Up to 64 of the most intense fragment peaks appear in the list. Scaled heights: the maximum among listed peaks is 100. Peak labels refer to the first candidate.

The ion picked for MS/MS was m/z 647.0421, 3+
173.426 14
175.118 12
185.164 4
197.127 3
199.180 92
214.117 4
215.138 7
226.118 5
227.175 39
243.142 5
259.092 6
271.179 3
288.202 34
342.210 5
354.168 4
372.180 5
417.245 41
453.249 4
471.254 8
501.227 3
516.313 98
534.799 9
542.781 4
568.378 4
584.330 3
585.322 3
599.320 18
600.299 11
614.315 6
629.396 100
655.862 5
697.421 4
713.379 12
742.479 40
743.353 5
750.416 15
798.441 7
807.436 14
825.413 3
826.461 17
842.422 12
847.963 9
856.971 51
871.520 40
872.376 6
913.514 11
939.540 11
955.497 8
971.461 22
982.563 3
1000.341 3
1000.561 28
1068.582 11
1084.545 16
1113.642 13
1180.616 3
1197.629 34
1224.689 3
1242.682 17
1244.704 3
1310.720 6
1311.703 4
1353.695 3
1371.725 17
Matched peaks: 175.12 y1 | 199.18 a2 | 214.12 int VN | 227.18 b2 | 243.14 int NK | 259.09 int EE | 271.18 y2-NH3 | 288.20 y2 | 342.21 int VNK | 417.25 y3 | 471.25 int VNKE | 501.23 int NKEE | 516.31 y4 | 534.80 b9 2+ | 568.38 b5 | 599.32 b10 2+ | 629.40 y5 | 655.86 b11 2+ | 697.42 b6 | 742.48 y6 | 750.42 y12 2+ | 798.44 y13-H2O 2+ | 807.44 y13 2+ | 826.46 b7 | 847.96 y14-H2O 2+ | 856.97 y14 2+ | 871.52 y7 | 913.51 y15 2+ | 939.54 b8 | 982.56 y8-H2O | 1000.56 y8 | 1068.58 b9 | 1113.64 y9 | 1180.62 b10-NH3 | 1197.63 b10 | 1224.69 y10-H2O | 1242.68 y10 | 1310.72 b11 | 1371.73 y11
Putative IDs:
- IIVNKEELEELLVELR (0.99)
Mods: none | Precursor error: +0.4 ppm | Share of listed intensity explained: 83% | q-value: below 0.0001 | Order not shown by the fragments: none

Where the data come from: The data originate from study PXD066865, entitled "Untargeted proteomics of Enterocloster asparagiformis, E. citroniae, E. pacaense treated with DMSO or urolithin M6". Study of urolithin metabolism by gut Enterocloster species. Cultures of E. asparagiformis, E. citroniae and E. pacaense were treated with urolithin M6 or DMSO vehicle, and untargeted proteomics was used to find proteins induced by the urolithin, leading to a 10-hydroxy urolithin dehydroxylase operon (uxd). Experimental condition: material: cell lysate; treatment: vehicle (DMSO); time: 4 h. Digestion was done with trypsin. Mass spectrometer used: Orbitrap Fusion.